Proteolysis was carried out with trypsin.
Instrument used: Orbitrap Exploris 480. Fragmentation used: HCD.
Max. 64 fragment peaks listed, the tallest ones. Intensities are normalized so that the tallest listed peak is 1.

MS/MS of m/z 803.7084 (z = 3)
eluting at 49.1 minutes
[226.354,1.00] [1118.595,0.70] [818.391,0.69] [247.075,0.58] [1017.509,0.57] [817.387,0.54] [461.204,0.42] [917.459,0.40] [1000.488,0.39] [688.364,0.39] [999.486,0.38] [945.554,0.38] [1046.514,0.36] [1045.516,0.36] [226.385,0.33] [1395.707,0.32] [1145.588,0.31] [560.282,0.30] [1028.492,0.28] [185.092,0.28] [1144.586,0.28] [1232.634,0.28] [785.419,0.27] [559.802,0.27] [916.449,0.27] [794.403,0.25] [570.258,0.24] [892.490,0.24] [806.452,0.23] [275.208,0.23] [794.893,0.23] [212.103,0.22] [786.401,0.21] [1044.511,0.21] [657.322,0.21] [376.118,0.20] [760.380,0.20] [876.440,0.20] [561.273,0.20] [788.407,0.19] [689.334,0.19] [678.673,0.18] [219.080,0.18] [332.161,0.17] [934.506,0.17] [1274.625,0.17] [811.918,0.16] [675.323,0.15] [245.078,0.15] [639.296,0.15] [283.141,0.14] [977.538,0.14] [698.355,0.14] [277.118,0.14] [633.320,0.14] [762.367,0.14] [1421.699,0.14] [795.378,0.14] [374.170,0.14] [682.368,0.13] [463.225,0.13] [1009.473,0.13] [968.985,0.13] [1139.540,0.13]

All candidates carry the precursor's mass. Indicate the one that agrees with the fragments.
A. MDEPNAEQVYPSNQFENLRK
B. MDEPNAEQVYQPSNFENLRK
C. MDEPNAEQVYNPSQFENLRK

The answer is MDEPNAEQVYNPSQFENLRK, option C.

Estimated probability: 99%
Explained peaks: a2 219.080; b2 247.075; int PNA 283.141; b3 376.118; y9++ 559.802; y17+++ 678.673; y11++ 698.355; y6 806.452; y13++ 811.918; y14++ 876.440; y7 934.506; y16++ 968.985; y17++ 1017.509; y9 1118.595; y19++ 1139.540; y10 1232.634; y11 1395.707
Another precursor seems to contribute: SPFEVQVGPEAGMQK/2 at m/z 802.39, with b2 185.092; b3 332.161; b4 461.204; y8 817.387; y10 1044.511